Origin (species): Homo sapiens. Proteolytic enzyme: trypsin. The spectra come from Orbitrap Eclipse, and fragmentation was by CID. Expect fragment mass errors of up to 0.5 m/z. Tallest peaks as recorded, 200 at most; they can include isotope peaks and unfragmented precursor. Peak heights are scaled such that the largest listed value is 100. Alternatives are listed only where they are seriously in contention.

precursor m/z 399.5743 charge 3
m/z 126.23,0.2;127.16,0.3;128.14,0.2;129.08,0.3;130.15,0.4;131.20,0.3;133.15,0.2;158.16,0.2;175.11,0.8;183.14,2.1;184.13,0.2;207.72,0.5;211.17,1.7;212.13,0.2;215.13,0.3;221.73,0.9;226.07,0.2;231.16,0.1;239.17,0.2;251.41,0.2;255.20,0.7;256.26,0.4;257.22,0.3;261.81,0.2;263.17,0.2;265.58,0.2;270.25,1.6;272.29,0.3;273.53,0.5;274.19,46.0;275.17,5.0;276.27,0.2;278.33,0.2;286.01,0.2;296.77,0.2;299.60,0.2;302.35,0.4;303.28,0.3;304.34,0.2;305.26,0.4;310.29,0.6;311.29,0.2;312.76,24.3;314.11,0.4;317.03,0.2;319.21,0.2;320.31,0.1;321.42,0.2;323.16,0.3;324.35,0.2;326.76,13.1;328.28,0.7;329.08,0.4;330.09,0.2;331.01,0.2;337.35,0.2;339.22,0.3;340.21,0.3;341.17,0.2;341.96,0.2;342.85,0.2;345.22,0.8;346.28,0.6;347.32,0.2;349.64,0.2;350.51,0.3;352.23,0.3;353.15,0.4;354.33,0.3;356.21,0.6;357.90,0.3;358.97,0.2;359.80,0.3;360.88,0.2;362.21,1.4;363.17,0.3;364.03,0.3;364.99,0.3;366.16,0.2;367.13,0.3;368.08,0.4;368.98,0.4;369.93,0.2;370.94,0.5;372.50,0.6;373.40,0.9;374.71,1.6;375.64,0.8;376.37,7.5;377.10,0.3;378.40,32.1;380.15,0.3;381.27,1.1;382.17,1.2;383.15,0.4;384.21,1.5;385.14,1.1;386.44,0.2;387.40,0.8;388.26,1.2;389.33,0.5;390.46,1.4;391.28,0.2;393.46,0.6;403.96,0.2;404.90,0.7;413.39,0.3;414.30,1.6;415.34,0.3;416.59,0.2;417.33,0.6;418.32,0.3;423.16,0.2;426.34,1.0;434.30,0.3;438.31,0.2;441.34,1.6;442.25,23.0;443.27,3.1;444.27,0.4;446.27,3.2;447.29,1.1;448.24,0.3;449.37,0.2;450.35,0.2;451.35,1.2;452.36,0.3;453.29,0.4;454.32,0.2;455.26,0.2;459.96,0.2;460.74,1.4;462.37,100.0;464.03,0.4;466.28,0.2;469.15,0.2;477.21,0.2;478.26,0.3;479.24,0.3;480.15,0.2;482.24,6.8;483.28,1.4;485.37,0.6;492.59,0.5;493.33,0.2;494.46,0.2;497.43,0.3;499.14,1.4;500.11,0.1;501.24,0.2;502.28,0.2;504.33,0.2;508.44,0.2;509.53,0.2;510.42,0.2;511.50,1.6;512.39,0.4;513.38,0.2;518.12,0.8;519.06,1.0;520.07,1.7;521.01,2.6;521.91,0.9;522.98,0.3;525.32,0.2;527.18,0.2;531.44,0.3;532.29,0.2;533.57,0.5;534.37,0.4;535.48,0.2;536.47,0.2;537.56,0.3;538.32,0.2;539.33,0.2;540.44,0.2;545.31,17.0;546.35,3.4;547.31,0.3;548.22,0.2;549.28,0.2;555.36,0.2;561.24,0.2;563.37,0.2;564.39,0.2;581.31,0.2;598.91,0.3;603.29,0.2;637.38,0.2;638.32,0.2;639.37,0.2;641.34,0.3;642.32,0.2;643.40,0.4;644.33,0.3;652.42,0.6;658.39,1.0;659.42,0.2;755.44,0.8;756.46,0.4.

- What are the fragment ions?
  [(274.19, "y2 +VR"), (446.27, "y4 +GD"), (545.31, "y5 +V"), (378.40, "y7²⁺ +PI"), (442.25, "b1 +(+304.21)-H"), (326.76, "b3²⁺ +PI"), (376.37, "b4²⁺ +V"), (462.37, "b6²⁺ +GD"), (443.27, "b1 isotope"), (447.29, "y4 isotope"), (546.35, "y5 isotope")]

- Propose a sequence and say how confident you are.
  (+304.21)-HPIVGDVR (99%)

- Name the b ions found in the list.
  b1, b3, b4 and b6.

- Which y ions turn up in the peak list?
  y2, y4, y5 and y7.

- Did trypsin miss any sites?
  No, none.

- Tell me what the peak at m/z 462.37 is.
  You are looking at b6²⁺ at m/z 462.37, which corresponds to the first 6 residues (HPIVGD), charge 2+.